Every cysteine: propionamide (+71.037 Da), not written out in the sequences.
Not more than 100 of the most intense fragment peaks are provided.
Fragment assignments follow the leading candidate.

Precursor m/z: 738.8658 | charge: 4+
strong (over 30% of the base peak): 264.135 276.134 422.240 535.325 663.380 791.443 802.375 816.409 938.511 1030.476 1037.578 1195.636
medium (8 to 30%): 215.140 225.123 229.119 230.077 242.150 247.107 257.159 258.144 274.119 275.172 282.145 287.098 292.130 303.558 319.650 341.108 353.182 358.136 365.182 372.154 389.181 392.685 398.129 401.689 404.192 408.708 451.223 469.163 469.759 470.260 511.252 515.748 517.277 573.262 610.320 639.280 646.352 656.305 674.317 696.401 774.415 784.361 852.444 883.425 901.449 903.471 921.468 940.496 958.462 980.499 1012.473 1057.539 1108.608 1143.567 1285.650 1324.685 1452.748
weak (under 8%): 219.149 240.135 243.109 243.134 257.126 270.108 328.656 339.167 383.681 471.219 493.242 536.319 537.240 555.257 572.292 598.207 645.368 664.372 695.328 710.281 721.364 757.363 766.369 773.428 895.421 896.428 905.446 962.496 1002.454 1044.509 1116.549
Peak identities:
m/z 275.172: y2 +QK
m/z 422.240: y3 +F
m/z 535.325: y4 +L
m/z 663.380: y5 +Q
m/z 791.443: y6 +Q
m/z 938.511: y7 +F
m/z 469.759: y7++
m/z 1037.578: y8 +V
m/z 1108.608: y9 +A
m/z 1195.636: y10 +S
m/z 1324.685: y11 +E
m/z 1452.748: y13 +GA
m/z 905.446: y16++ +QND
m/z 292.130: b2 +QY
m/z 389.181: b3 +P
m/z 573.262: b5 +PS
m/z 674.317: b6 +T
m/z 802.375: b7 +Q
m/z 901.449: b8 +V
m/z 1030.476: b9 +E
m/z 1143.567: b10 +L
m/z 257.159: y2-H2O
m/z 258.144: y2-NH3
m/z 646.352: y5-NH3
m/z 774.415: y6-NH3
m/z 921.468: y7-NH3
m/z 896.428: y16-H2O++
m/z 274.119: b2-H2O
m/z 372.154: b3-NH3
m/z 555.257: b5-H2O
m/z 656.305: b6-H2O
m/z 784.361: b7-H2O
m/z 883.425: b8-H2O
m/z 1012.473: b9-H2O
m/z 264.135: a2
m/z 215.140: internal EL-CO
m/z 225.123: internal EL-H2O
m/z 229.119: internal VE
m/z 230.077: internal ND
m/z 242.150: internal LQ
m/z 243.109: internal QN
m/z 243.134: internal EL
m/z 257.126: internal QQ
m/z 276.134: internal FQ
m/z 282.145: internal PPS
m/z 287.098: internal NDG
m/z 358.136: internal QND
m/z 404.192: internal FQQ
m/z 470.260: internal QVEL
m/z 471.219: internal LQND
m/z 511.252: internal PPSTQ
m/z 517.277: internal FQQL
m/z 610.320: internal PPSTQV
Proposed peptides:
* QYPPSTQVELQNDGAESAVFQQLFQK (confidence 0.99)
Molecular formula: C131H198N34O44; Calculated mass: 2951.4301 Da; Explained intensity: 69%; Source protein: Villin-1 (VIL1, Q3SZP7); Residues: 323-348; Species: Bos taurus; Neutral mass: 2951.434 Da; Order not fixed by the main ion series: Q1-Y2, P4-S5, Q11-D13, G14-A15, Q25-K26

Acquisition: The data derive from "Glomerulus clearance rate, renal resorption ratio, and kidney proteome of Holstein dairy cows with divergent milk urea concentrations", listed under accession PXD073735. The sample analysed here came from Bos taurus. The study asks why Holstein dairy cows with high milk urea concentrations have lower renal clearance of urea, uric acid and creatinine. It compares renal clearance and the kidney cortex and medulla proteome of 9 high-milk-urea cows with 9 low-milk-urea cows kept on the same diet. The sample: strain: German Holstein; material: kidney cortex and medulla; medium: total mixed ration, 15% crude protein. Enzyme used for proteolysis: trypsin. MS instrument: Q Exactive HF.